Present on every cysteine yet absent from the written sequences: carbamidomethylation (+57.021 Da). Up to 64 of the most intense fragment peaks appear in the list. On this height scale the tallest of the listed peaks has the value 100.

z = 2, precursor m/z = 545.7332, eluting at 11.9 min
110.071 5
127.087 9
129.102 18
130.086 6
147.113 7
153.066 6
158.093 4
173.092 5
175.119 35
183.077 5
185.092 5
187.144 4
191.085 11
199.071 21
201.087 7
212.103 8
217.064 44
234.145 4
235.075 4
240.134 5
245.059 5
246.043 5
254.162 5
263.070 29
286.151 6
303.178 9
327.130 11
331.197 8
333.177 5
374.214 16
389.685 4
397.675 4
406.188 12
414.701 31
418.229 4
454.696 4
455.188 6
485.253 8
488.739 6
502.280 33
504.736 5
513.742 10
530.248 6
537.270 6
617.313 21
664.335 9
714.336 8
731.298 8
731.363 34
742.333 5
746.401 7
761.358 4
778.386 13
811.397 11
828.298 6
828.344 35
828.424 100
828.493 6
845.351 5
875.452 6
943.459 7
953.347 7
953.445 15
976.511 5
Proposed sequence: M(+15.99)DPNDQAQR
Reliability: near certain
Mods: oxidation on M1
Formula: C41H67N15O18S
Explained intensity: 25%
From protein: Engulfment and cell motility protein 2 (ELMO2, Q96JJ3)
Protein's organism: Homo sapiens
Residues the ladder does not order: M1-D2, P3-Q6
Peak labels: 158.093 -> y1-NH3, 175.119 -> y1, 199.071 -> b2-CH4SO, 235.075 -> a2, 245.059 -> b2-H2O, 263.070 -> b2, 286.151 -> y2-NH3, 303.178 -> y2, 327.130 -> internal-DPN, 374.214 -> y3, 406.188 -> y7-NH3²⁺, 414.701 -> y7²⁺, 455.188 -> internal-PNDQ

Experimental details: The sample is from Homo sapiens. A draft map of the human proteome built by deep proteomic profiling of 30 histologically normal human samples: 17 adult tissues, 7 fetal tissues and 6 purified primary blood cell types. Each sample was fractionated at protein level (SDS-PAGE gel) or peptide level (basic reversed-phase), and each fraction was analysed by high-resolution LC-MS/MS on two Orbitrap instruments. Sample conditions: clinical group: histologically normal; time: adult; material: adrenal gland; extract: SDS-PAGE gel protein fractionation; method: gel fractionation, LTQ Orbitrap Elite; fraction: 10. Proteins were digested with trypsin. The fragments were produced by HCD.